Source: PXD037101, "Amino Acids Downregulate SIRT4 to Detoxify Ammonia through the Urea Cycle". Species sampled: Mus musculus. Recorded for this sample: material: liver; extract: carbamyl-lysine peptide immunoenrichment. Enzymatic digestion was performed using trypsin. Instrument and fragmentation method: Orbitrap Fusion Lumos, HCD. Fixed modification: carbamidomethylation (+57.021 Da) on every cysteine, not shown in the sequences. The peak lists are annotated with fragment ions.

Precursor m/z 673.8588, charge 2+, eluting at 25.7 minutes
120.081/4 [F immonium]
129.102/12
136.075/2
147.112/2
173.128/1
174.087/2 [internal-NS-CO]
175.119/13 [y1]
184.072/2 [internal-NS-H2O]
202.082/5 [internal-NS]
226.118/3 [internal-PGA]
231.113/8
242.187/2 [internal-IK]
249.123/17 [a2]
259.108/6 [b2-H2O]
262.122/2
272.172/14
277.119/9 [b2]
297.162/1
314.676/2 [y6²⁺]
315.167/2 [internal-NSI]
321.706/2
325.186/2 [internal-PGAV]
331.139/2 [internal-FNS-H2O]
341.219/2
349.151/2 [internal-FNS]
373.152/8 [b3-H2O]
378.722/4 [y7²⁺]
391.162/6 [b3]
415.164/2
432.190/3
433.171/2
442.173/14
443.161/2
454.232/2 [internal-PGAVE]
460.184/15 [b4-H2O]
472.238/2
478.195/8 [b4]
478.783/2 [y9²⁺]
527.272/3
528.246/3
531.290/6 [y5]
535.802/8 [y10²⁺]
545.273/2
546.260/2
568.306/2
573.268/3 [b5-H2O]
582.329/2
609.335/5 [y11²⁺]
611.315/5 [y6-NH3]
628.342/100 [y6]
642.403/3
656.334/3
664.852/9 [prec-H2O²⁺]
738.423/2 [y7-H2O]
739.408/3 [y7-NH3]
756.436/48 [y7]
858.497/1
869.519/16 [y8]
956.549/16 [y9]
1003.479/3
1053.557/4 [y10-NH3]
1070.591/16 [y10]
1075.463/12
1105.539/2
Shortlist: {"EFNSIKPGAVER": 0.99}
Modifications: none
Molecular formula: C59H95N17O19
Monoisotopic mass: 1345.6990 Da
Error: +3.0 ppm
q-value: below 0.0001
Organism: Mus musculus
Residues the ladder does not order: G8-E11